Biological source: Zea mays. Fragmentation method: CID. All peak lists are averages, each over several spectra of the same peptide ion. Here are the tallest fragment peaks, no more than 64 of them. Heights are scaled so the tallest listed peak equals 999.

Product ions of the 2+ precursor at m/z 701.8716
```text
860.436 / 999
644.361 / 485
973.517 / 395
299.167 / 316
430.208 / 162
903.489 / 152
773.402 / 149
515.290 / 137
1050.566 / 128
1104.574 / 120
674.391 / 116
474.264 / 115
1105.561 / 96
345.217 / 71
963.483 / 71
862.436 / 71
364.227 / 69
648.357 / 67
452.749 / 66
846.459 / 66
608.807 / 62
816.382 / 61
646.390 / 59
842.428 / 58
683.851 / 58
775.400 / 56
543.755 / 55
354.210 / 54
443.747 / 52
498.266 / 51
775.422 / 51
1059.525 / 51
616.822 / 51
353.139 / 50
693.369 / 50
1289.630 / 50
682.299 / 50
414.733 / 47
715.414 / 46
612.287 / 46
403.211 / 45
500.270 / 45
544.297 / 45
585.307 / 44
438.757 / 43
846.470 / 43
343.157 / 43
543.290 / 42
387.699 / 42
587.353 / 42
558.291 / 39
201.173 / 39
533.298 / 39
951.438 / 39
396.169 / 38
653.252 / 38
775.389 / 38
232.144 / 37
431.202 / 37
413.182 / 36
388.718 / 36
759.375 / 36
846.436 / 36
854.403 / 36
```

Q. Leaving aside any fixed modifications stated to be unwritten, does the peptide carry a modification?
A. No, there is none to report.

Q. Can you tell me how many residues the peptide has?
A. Residue count: 13.

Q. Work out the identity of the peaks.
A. {"y8": 860.436, "y6": 644.361, "y9": 973.517, "b3": 299.167, "b4": 430.208, "y7": 773.402, "a5": 515.290, "y10": 1104.574, "y4": 474.264, "y10 M+1": 1105.561, "y3": 345.217, "b8": 816.382, "y8-H2O": 842.428, "y11++": 616.822, "parent-NH3++": 693.369, "y12": 1289.630, "b5": 543.290, "y5": 587.353, "y2": 232.144, "b4-NH3": 413.182, "b7": 759.375}

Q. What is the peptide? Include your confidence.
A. LGQMISEGIELGR
ID confidence: very high, 99%

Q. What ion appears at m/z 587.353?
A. The peak at m/z 587.353 is assigned to y5, which represents the last 5 residues (IELGR), charge 1+.